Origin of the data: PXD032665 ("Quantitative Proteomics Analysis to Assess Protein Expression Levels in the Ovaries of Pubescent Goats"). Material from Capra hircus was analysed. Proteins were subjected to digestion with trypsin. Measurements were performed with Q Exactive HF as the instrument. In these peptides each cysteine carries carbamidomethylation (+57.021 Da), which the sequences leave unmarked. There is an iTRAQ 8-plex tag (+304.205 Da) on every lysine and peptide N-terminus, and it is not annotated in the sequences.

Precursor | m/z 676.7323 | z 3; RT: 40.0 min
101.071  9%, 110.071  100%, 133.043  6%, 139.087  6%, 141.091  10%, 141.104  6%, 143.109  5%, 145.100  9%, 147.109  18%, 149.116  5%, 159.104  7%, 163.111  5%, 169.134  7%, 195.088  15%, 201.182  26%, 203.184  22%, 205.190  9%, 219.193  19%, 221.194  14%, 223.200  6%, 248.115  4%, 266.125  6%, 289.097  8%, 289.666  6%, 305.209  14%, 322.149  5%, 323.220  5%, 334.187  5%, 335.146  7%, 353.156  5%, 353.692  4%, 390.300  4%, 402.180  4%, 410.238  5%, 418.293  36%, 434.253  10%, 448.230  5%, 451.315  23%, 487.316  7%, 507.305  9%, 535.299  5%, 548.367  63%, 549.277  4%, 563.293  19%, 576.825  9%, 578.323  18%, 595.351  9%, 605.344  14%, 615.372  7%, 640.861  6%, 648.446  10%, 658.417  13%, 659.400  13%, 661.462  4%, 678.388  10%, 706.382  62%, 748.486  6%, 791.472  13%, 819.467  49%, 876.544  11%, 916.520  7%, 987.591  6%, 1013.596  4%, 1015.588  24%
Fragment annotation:
451.315	y1
548.367	y2
661.462	y3
748.486	y4
876.544	y6
1013.596	y7
507.305	y7++
418.293	b1
578.323	b2
706.382	b3
819.467	b4
916.520	b5
1015.588	b6
576.825	b7++
605.344	b8++
640.861	b9++
390.300	a1
678.388	a3
791.472	a4
987.591	a6
195.088	HG internal
266.125	HGA internal
289.097	CQ internal
334.187	PVH internal
353.156	HGAS internal
402.180	CQI internal
549.277	PVHGAS internal
101.071	imm(Q)
110.071	imm(H)
133.043	imm(C(cam))
305.209	cleaved tag
Putative peptide: LCQIPVHGASLPK
Match probability: 99%
Modified residues: only the fixed ones; Calculated monoisotopic mass: 2027.1811 Da; Precursor mass error: -3.0 ppm; Backbone bonds with an ion: 12 of 12; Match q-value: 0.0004; Stretches of unproven order: none